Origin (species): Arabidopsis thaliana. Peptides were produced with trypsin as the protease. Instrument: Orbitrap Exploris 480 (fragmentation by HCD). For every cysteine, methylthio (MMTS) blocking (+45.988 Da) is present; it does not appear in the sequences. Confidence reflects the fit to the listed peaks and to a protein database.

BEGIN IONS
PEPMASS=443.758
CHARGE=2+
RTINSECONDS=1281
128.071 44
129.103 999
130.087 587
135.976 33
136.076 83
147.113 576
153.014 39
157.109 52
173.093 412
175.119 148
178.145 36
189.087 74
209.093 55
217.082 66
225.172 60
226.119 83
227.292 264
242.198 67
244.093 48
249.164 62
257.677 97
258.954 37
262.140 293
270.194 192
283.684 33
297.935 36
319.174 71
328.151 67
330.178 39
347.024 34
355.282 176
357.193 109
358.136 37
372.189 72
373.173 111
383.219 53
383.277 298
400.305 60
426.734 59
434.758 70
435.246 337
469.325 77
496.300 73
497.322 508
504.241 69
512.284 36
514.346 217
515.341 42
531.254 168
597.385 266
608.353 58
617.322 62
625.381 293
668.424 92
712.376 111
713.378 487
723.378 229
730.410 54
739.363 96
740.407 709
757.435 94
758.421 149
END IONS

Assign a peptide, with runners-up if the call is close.
RLINQDK
How sure: 0.99
Could also be: none found

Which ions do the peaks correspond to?
129.10  y1-18
130.09  y1-17
147.11  y1
242.20  a2
244.09  int. QD
249.16  b4^2
262.14  y2
270.19  b2
355.28  a3
357.19  y6-17^2
358.14  int. NQD
372.19  y3-18
373.17  y3-17
383.28  b3
434.76  precursor-18^2
435.25  precursor-17^2
469.33  a4
497.32  b4
504.24  y4
597.39  a5
608.35  b5-17
617.32  y5
625.38  b5
713.38  y6-17
723.38  b6-17
730.41  y6
740.41  b6

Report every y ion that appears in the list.
y1, y2, y4, y5 and y6.

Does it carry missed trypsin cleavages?
Missed cleavage count: 1; located after R1.

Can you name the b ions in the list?
b2, b3, b4, b5 and b6.